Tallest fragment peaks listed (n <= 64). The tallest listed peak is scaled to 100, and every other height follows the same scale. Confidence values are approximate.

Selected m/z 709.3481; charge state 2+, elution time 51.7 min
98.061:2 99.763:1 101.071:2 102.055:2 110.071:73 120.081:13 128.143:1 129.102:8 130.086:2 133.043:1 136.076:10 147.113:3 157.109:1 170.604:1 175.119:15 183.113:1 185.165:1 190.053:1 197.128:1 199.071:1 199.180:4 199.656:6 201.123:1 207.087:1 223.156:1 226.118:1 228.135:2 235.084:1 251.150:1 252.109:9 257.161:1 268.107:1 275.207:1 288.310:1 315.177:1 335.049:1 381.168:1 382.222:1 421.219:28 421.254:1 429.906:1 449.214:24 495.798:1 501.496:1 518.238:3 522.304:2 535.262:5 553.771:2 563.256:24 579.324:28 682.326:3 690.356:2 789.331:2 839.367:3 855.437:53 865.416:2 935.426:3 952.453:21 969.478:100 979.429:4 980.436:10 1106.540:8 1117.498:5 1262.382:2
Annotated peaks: 175.12 (y1+), 421.25 (y3+), 522.30 (y4+), 579.32 (y5+), 855.44 (y7+), 969.48 (y8+), 1106.54 (y9+), 553.77 (y9++), 199.07 (b2+), 449.21 (b4+), 563.26 (b5+), 839.37 (b7+), 157.11 (y1-H2O+), 257.16 (y2-NH3+), 690.36 (y6-H2O+), 952.45 (y8-NH3+), 979.43 (b9-H2O+), 421.22 (a4+), 535.26 (a5+), 183.11 (SI-H2O internal), 201.12 (SI internal), 223.16 (IH-CO internal), 251.15 (IH internal), 252.11 (HN internal), 101.07 (immonium Q), 102.06 (immonium E), 110.07 (immonium H), 120.08 (immonium F)
Candidates, best first:
  (-17.03)-QSIHNFEGTFVR, firm, 99%
Mods: cyclisation to pyroglutamate on the N-terminus | Explained intensity: 83% | Bond coverage: 8 of 11 | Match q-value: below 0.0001 | Source protein: Phospholipid-transporting ATPase (A0A3Q0KJ05) | Protein positions: 239-250 | Species: Schistosoma mansoni | Measured neutral mass: 1416.682 Da | Order not shown by the fragments: Q1-S2, F6-E7, F10-V11

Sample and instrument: The biological material was derived from Schistosoma mansoni. Sample conditions: material: esophageal fragment; time: adult, 45 days after mouse infection. The peptides come from proteins digested with trypsin.